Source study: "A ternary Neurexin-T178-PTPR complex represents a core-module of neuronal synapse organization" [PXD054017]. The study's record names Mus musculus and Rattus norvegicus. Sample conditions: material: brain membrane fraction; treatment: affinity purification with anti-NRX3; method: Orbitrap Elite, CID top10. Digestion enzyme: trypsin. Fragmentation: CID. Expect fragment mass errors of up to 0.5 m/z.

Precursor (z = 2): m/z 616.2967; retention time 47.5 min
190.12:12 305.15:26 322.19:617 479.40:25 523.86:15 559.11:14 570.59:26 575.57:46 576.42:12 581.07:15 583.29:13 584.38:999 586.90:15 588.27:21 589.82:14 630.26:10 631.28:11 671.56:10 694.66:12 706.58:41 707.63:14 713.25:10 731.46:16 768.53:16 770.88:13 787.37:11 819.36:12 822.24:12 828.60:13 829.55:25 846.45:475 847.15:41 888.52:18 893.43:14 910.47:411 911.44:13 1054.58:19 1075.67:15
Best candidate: RM[+15.9949]GSISFDFR
Reliability: fairly confident, 90%
Mods: oxidation on M2 | Precursor error: -2.2 ppm | Bond coverage: 2 of 9 | Precursor neutral mass: 1230.579 Da | Stretches of unproven order: R1-S6, F7-D8, F9-R10
Matched peaks: {"305.15": "y2-NH3", "322.19": "y2", "584.38": "y4", "910.47": "b8"}